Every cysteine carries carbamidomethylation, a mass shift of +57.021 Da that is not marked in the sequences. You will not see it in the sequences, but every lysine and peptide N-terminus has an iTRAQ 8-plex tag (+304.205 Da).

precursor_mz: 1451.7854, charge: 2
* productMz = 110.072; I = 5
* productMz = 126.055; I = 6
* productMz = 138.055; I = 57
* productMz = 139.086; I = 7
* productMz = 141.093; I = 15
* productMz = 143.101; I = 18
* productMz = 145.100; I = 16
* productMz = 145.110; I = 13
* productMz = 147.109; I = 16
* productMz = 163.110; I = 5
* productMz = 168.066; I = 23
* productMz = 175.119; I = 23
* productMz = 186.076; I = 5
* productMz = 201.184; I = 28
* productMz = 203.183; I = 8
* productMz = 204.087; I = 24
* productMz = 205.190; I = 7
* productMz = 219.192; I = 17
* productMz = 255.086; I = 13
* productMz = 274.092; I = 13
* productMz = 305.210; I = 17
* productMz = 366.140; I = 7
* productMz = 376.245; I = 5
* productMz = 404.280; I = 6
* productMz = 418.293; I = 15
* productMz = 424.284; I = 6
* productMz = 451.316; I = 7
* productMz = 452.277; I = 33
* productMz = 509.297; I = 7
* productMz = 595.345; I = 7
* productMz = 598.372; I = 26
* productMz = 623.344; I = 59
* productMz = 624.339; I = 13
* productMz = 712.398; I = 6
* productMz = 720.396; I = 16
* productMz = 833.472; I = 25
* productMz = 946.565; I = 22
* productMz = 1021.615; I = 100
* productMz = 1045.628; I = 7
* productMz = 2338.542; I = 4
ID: FGNPLLVQDVESYDPVLNPVLNR (confidence 0.99)
PTMs: only the fixed ones | Monoisotopic mass: 2901.5543 Da | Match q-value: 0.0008 | Protein: Cytoplasmic dynein 1 heavy chain 1 (DYNC1H1, Q14204) | Taxon: Homo sapiens | Neutral mass: 2901.556 Da | Order not fixed by the main ion series: Q8-D14, P15-L17, P19-N22
Marked peaks: y1 at 175.119, whole tag at 305.210, a1 at 424.284, b1 at 452.277, b2 at 509.297, a3 at 595.345, y5 at 598.372, b3 at 623.344, y6 at 712.398, b4 at 720.396, b5 at 833.472, b6 at 946.565, y9 at 1021.615, b7 at 1045.628

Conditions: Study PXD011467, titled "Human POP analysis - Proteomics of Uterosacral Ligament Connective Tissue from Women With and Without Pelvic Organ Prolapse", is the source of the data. Source species: Homo sapiens. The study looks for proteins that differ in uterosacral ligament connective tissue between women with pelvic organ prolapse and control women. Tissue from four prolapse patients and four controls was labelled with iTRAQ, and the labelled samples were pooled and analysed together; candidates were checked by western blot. Tissue ground in liquid nitrogen, extracted in SDS/DTT/Tris buffer at 95 °C with sonication, tryptic digestion, iTRAQ labelling, LC-MS/MS on a Q Exactive. Sample details: material: uterosacral ligament connective tissue. The digestion used trypsin. MS used: Q Exactive.